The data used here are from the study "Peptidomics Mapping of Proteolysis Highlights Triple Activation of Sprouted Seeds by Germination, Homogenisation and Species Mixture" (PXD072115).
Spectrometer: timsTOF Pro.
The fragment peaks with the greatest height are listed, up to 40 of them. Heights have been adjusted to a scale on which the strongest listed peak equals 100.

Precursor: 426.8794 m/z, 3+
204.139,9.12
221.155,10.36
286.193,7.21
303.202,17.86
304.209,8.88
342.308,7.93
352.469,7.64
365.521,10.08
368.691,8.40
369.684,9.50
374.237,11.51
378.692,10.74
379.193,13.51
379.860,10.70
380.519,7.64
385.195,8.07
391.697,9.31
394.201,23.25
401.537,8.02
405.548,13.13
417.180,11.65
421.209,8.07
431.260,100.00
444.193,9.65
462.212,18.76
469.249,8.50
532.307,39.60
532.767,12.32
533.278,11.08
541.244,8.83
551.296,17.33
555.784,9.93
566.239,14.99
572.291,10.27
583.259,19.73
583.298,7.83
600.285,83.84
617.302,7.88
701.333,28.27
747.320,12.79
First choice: NTRGGGGM(ox)TGAVGK
Confidence in the match: fairly confident, 90%
Chemical formula: C49H87N19O19S
Calculated mass: 1277.6146 Da
Precursor mass error: +1.4 ppm
Explained intensity: 51%
Bond coverage: 6 of 13
Protein: Dehydrin DHN3 (DHN, A0A1S2Z0P8)
Cleavage: one end was not made by the enzyme
Order not shown by the fragments: N1-G6, V12-K14
Fragment assignments:
ion	m/z
y3	303.202
y8^2+	368.691
y4	374.237
parent-64^3+	405.548
parent-17^3+	421.209
y5	431.260
b10-18^2+	444.193
y6	532.307
a7	572.291
b7-17	583.259
b7	600.285
b8	747.320